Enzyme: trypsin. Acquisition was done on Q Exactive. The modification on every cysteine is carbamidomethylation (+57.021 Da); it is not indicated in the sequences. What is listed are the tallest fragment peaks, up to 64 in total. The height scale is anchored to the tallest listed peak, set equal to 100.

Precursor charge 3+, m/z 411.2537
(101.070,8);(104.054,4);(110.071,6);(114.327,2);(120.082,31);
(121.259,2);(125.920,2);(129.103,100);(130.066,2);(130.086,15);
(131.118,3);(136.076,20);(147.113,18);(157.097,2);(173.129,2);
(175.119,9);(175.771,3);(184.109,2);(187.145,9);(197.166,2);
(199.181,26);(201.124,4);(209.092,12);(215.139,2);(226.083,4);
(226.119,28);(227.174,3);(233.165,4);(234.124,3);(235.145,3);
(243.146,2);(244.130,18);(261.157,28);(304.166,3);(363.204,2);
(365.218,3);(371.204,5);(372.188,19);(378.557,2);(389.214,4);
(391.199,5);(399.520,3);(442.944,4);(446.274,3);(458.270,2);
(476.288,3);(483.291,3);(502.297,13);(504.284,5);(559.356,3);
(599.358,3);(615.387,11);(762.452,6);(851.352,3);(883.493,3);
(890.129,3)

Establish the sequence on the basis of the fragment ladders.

Precursor m/z 411.2537 at 3+ works out to 1230.739 Da neutral mass.

The y series goes from the C-terminus, and its starting value is water plus a proton (19.018):
y1 147.113: +128.095 = K
y2 261.157: +114.044 = N
y3 389.214: +128.057 = Q
y4 502.297: +113.083 = L/I
y5 615.387: +113.090 = L/I
y6 762.452: +147.065 = F
Delta mass, final y ion to intact peptide (MH+): 469.29 = a stretch that the mass alone does not identify

These steps get as far as <469.29>FLLQNK, leaving the gaps open. L = Leu or Ile.

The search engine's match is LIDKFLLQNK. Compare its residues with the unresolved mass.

469.29 Da is LIDK, whose residues add up to 469.290.
The whole peptide comes to 1230.734 Da, against 1230.739 measured.

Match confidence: 0.99
Peak assignments: 101.070 is immonium Q; 120.082 is immonium F; 129.103 is y1-H2O; 130.086 is y1-NH3; 147.113 is y1; 199.181 is a2; 227.174 is b2; 243.146 is y2-H2O; 244.130 is y2-NH3; 261.157 is y2; 371.204 is y3-H2O; 372.188 is y3-NH3; 389.214 is y3; 391.199 is internal-DKF; 502.297 is y4; 504.284 is internal-IDKF; 599.358 is b5-H2O; 615.387 is y5; 762.452 is y6